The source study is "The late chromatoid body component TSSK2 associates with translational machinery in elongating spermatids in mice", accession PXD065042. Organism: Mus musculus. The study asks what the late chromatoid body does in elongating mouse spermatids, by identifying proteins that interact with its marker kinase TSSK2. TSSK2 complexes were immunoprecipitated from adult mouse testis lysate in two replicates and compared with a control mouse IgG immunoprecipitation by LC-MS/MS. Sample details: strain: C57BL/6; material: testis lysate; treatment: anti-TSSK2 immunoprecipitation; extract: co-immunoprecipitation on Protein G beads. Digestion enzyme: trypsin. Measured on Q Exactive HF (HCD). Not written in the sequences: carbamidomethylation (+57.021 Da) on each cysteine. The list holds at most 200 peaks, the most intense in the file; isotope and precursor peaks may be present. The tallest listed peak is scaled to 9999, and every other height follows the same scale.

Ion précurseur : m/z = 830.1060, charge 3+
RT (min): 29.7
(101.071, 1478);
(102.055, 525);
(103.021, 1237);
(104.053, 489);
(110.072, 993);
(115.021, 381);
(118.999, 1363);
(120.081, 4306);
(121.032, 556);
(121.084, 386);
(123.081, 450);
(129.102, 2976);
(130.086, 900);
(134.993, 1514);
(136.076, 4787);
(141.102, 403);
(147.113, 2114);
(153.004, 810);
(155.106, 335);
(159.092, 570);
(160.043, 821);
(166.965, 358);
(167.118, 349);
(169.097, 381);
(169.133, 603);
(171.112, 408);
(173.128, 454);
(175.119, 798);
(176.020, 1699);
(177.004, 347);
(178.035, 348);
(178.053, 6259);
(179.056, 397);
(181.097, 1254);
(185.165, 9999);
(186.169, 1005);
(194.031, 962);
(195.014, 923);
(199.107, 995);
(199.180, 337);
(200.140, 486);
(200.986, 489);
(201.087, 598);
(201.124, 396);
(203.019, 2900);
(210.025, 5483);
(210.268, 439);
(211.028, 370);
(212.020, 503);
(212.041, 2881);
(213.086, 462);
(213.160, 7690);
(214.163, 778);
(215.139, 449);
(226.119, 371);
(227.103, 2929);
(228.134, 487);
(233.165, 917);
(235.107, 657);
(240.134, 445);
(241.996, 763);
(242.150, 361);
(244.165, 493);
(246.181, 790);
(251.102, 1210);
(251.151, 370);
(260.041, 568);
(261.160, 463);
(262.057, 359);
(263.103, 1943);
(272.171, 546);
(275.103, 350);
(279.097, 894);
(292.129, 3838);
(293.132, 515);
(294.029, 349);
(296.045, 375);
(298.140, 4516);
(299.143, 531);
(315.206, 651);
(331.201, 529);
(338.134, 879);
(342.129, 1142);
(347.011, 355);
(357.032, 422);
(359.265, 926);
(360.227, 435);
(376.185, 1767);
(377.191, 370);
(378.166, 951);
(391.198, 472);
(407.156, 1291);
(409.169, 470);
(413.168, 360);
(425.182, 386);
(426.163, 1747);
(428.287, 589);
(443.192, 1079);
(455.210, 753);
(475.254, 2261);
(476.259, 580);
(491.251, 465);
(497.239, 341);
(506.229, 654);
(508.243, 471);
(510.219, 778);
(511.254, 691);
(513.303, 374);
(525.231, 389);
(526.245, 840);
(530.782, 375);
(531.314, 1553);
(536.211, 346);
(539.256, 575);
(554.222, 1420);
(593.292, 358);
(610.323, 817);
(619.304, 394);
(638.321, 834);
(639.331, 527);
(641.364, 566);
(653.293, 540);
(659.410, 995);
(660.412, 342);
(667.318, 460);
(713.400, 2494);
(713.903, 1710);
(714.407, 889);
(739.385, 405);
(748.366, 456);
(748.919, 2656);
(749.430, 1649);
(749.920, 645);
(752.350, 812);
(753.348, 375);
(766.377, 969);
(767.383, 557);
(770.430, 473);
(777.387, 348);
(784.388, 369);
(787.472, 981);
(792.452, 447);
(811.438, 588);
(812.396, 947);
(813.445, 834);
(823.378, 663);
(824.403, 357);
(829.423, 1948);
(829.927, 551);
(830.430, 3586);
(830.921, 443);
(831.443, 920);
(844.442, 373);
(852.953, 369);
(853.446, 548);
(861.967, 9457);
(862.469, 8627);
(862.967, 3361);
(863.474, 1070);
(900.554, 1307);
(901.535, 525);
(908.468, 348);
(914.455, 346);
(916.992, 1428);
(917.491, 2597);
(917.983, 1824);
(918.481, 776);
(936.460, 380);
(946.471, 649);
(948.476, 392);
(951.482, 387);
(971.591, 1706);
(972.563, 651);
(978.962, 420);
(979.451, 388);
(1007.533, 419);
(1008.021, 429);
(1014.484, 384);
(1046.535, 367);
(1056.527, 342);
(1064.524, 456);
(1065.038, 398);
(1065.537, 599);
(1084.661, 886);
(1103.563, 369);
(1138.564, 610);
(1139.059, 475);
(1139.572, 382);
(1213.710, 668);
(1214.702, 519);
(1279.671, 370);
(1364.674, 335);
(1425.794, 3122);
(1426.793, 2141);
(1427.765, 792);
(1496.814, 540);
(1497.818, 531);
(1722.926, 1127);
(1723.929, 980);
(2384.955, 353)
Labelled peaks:
147.113 y1 +K
246.181 y2 +V
359.265 y3 +L
531.314 y5 +GD
659.410 y6 +K
787.472 y7 +Q
900.554 y8 +L
971.591 y9 +A
1084.661 y10 +L
1213.710 y11 +E
1425.794 y13 +PD
713.400 y13^2
1496.814 y14 +A
748.919 y14^2
813.445 y15^2 +E
1722.926 y16 +P
861.967 y16^2
1007.533 y18^2 +YQ
1138.564 y20^2 +FD
213.160 b2 +VL
360.227 b3 +F
475.254 b4 +D
638.321 b5 +Y
766.377 b6 +Q
1008.021 b18^2
1065.537 b19^2 +D
129.102 y1-H2O
130.086 y1-NH3
513.303 y5-H2O
770.430 y7-NH3
852.953 y16-H2O^2
853.446 y16-NH3^2
916.992 y17-H2O^2
917.491 y17-NH3^2
748.366 b6-H2O
1056.527 b19-H2O^2
185.165 a2
610.323 a5
141.102 internal AP-CO
169.097 internal AP
199.107 internal PE-CO
201.087 internal EA
213.086 internal PD
226.119 internal QP
227.103 internal PE
233.165 internal LF-CO
235.107 internal FD-CO
242.150 internal LQ
251.102 internal DY-CO
261.160 internal LF
263.103 internal FD
279.097 internal DY
292.129 internal YQ
298.140 internal PEA
342.129 internal PDE
376.185 internal LFD
407.156 internal DYQ
413.168 internal EAPD
426.163 internal FDY
455.210 internal PDEL
510.219 internal PEAPD
554.222 internal FDYQ
639.331 internal PDELAL
101.071 imm(Q)
102.055 imm(E)
120.081 imm(F)
136.076 imm(Y)
121.084 imm(F)+i
186.169 a2+i
214.163 b2+i
293.132 internal YQ+i
299.143 internal PEA+i
377.191 internal LFD+i
476.259 b4+i
660.412 y6+i
713.903 y13^2+i
714.407 y13^2+2i
767.383 b6+i
862.469 y16^2+i
862.967 y16^2+2i
863.474 y16^2+3i
1139.059 y20^2+i
1426.793 y13+i
1497.818 y14+i
1723.929 y16+i
Plausible peptides:
- VLFDYQPEAPDELALQKGDLVK | near certain
Calculated mass: 2487.2897 Da; Explained intensity: 61%; Bond coverage: 19 of 21; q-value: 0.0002; Species: Mus musculus; Neutral mass: 2487.296 Da; Residues the ladder does not order: V1-L2, P10-D11